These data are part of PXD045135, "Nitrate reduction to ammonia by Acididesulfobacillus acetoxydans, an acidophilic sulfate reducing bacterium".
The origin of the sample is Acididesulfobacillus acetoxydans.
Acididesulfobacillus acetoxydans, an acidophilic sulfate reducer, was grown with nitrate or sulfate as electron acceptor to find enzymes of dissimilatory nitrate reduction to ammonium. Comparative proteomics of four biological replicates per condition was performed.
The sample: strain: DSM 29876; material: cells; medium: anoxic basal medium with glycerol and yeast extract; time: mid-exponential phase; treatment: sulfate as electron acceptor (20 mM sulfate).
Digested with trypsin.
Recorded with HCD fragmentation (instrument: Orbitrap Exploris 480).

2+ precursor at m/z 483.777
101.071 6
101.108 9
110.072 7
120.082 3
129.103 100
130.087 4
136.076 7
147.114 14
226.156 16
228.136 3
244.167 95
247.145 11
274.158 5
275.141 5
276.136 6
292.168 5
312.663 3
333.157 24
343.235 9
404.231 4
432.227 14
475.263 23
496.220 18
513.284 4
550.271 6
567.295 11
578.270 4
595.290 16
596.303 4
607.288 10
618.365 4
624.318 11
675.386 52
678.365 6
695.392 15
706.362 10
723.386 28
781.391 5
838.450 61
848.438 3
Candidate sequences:
* KYGFQVPK, 99%
Modifications: none
Calculated monoisotopic mass: 965.5335 Da
Matched intensity: 87%
Bonds covered: 6 of 7
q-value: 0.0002
Protein's organism: Acididesulfobacillus acetoxydans
Peak labels: 129.103 is y1-H2O+, 244.167 is y2+, 838.450 is y7+, 675.386 is y6+, 723.386 is b6+, 333.157 is internal GFQ, 475.263 is precursor-NH3++, 496.220 is internal YGFQ, 226.156 is y2-H2O+, 695.392 is a6+, 147.114 is y1+, 432.227 is internal GFQV, 624.318 is b5+, 607.288 is b5-NH3+, 706.362 is b6-NH3+, 101.108 is a1+, 343.235 is y3+, 136.076 is imm(Y), 101.071 is imm(Q), 276.136 is internal FQ, 274.158 is b2-H2O+, 292.168 is b2+, 275.141 is b2-NH3+, 130.087 is y1-NH3+, 618.365 is y5+, 120.082 is imm(F), 228.136 is internal QV, 312.663 is b5++